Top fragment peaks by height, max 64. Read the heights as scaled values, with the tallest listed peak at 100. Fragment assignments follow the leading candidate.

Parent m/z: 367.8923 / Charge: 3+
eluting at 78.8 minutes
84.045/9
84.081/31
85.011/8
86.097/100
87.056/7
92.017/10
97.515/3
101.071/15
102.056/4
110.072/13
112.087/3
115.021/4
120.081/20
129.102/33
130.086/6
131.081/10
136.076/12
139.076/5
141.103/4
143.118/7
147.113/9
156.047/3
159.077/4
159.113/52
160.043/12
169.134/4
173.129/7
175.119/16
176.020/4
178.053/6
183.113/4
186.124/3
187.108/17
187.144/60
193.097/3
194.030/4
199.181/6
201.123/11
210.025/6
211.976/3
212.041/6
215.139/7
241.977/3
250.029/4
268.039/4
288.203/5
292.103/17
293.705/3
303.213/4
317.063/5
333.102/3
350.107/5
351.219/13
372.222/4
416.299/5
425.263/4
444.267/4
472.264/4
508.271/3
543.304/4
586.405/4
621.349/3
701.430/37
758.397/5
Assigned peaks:
* 175.119 = y(1) +R
* 303.213 = y(2) +K
* 416.299 = y(3) +L
* 586.405 = y(5) +GI
* 293.705 = y(5)++
* 701.430 = y(6) +N(+0.98)
* 351.219 = y(6)++
* 444.267 = y(8)++ +SV
* 215.139 = b(2) +TL
* 187.144 = a(2)
* 84.081 = imm(K-NH3)
* 86.097 = imm(L/I)
* 112.087 = imm(R-NH3)
Proposed peptide: TLSVN(+0.98)GILKR
Probability correct: 0.99
Monoisotopic mass: 1100.6554 Da
Precursor error: -0.3 ppm
Share of listed intensity explained: 41%
Bonds covered: 6 of 9
Measured neutral mass: 1100.655 Da

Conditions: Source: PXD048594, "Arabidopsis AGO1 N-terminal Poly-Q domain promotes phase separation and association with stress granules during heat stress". Derived from Arabidopsis thaliana. Conditions of this sample: material: seedlings, GFP immunoprecipitate. Proteins were proteolysed with trypsin. What were the spectra measured on? Q Exactive Plus.